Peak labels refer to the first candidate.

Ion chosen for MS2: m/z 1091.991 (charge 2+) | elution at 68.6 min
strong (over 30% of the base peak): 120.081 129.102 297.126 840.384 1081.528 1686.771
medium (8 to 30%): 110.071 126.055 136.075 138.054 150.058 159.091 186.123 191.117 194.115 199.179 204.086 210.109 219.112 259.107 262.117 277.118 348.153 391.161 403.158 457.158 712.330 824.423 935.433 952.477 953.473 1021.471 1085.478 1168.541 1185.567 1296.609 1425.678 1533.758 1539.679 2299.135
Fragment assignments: 150.058 is y1, 297.126 is y2, 277.118 is b2, 712.330 is b6, 840.384 is b7, 953.473 is b8, 1081.528 is b9, 1168.541 is b10, 1296.609 is b11, 1425.678 is b12, 1539.679 is b13, 1686.771 is b14, 259.107 is b2-H2O, 403.158 is b4-H2O, 186.123 is int GK, 191.117 is int AF-CO, 219.112 is int AF, 262.117 is int NF, 348.153 is int FEA, 391.161 is int ENF, 120.081 is Imm-F, 136.075 is Imm-Y
Best match: (ac)-SFSGKYQLQSQENFEAFM (near certain)
Elemental formula: C98H139N23O32S; Calculated monoisotopic mass: 2181.9677 Da; Share of listed intensity explained: 62%; Cleavages seen: 12 of 17; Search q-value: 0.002; Observed mass: 2181.967 Da

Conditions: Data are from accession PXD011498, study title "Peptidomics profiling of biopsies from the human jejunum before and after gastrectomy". Material from Homo sapiens was analysed. Experimental condition: material: jejunum biopsy tissue; extract: peptides, guanidine HCl homogenate, acetonitrile precipitation, HLB solid phase extraction, reduced and alkylated. Protease digestion: not performed. Measurements were performed with Q Exactive as the instrument.